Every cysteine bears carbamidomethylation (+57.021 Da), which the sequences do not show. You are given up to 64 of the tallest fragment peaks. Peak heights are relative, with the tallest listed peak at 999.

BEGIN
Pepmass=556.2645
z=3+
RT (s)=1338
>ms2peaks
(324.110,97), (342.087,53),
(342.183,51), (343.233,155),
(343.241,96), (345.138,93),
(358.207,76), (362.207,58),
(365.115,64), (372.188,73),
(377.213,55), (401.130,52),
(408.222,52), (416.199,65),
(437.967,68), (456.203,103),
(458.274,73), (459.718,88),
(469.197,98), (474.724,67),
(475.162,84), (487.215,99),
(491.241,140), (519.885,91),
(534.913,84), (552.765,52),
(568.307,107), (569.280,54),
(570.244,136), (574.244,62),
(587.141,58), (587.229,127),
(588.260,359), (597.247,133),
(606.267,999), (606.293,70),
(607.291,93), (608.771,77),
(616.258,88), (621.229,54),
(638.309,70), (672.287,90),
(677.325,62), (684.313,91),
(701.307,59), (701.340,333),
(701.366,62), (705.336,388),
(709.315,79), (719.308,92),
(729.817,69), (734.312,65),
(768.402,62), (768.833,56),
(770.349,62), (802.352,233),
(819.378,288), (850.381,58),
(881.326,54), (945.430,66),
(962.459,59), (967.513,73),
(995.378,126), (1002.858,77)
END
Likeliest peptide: LTKQDDFNVDENTK
Probability correct: 99%
Modified residues: none
Calculated mass: 1665.7846 Da
Bond coverage: 7 of 13
Observed mass: 1665.772 Da
Order not fixed by the main ion series: L1-K3, Q4-D6, N12-K14
Annotation: b(3) = 343.233 | int ENT = 345.138 | int TKQ = 358.207 | y(3) = 362.207 | b(7)-NH3^2+ = 416.199 | y(8)-H2O^2+ = 474.724 | int KQDD = 487.215 | y(4) = 491.241 | b(5)-H2O = 568.307 | b(5)-NH3 = 569.280 | y(5)-H2O = 588.260 | y(5) = 606.267 | b(6)-NH3 = 684.313 | b(12)-H2O^2+ = 701.307 | b(6) = 701.340 | y(6) = 705.336 | y(13)-NH3^2+ = 768.833 | y(7)-NH3 = 802.352 | y(7) = 819.378 | b(8)-NH3 = 945.430 | b(8) = 962.459

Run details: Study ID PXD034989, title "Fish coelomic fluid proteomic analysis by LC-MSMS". Proteolysis: trypsin. Analysis was carried out on timsTOF Pro.